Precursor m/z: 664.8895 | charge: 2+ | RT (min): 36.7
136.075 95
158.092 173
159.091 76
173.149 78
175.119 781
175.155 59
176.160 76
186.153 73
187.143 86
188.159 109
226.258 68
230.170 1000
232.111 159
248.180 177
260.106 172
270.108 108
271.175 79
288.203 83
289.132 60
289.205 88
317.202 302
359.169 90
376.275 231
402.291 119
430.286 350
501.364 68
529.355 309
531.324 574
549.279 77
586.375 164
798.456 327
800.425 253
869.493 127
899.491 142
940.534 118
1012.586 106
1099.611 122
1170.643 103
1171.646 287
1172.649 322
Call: (+229.16)-SLVGPDAATIR
How sure: 99%
PTMs: a TMT 6/10/11-plex tag on the N-terminus
Chemical formula: C55[13C]4H102N15[15N]O18
Observed mass: 1327.764 Da
Peak assignments: {"230.170": "cleaved tag", "175.119": "y1", "531.324": "y5", "430.286": "b2", "798.456": "b6", "529.355": "b3", "317.202": "b1", "800.425": "y8", "158.092": "y1-NH3", "586.375": "b4", "899.491": "y9", "869.493": "b7", "402.291": "a2", "940.534": "b8", "270.108": "internal GPD", "1012.586": "y10", "289.205": "a1", "288.203": "y2", "271.175": "y2-NH3", "501.364": "a3"}

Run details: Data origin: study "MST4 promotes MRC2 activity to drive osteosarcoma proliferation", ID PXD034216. The sample under study is from Homo sapiens. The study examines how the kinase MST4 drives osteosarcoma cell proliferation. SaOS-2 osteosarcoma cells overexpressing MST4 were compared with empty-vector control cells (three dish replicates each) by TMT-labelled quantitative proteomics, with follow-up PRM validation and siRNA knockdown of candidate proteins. Conditions of this sample: strain: SaOS-2; material: osteosarcoma cells; tmt mix: MST4 overexpression and empty vector control, three replicates each. Proteins were cut into peptides with trypsin. The mass spectrometer used was Orbitrap Fusion, with HCD as the fragmentation method.